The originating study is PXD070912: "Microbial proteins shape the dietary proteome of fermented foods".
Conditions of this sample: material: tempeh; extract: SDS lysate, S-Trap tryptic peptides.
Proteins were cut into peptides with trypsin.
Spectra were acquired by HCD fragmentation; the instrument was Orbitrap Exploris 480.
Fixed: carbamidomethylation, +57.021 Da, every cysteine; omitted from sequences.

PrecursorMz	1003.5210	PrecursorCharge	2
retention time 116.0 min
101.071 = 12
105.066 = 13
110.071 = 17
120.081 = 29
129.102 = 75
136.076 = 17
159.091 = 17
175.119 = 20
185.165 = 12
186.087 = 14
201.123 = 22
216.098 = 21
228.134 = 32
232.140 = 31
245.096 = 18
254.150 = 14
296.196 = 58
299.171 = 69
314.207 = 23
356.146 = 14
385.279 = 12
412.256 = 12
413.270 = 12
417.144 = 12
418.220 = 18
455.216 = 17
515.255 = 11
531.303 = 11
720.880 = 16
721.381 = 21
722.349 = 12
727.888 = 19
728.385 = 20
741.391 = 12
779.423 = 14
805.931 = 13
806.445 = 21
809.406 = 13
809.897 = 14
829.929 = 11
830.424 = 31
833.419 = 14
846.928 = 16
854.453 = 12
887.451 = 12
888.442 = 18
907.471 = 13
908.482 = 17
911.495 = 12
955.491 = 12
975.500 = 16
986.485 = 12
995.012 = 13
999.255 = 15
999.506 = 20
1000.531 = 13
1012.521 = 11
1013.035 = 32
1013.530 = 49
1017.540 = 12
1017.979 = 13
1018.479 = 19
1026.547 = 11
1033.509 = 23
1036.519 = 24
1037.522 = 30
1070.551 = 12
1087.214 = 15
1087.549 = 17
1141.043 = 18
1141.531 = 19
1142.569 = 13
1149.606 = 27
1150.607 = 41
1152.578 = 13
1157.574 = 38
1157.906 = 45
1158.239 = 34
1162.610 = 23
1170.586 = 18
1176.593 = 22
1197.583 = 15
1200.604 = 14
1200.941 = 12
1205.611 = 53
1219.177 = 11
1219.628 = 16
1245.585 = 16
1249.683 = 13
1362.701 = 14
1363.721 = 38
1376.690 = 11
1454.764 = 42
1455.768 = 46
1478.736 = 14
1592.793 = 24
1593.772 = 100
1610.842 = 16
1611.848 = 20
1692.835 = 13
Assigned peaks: 175.119: y1 +R, 232.140: y2 +G, 418.220: y3 +W, 531.303: y4 +L, 779.423: y6 +TF, 1037.522: y8 +EQ(deam), 1150.607: y9 +I, 1363.721: y12 +GGV, 1478.736: y13 +D, 1593.772: y14 +N(deam), 1692.835: y15 +V, 846.928: y15++, 201.123: b2 +LS, 314.207: b3 +L, 413.270: b4 +V, 296.196: b3-H2O, 995.012: precursor-NH3++, 120.081: imm(F), 159.091: imm(W)
Candidate: LSLVN(deam)DGGVIEQ(deam)TFLWGR
Assignment confidence: 0.85
Next best: LSLVNDGGVIEQ(deam)TFLWGR picked at isotope +1 0.10
Either deamidation, or the instrument picked a heavier isotope.
Mods: deamidation on N5 and deamidation on Q12
Monoisotopic mass: 2005.0157 Da
Intensity explained: 24%
Cleavages seen: 12 of 17
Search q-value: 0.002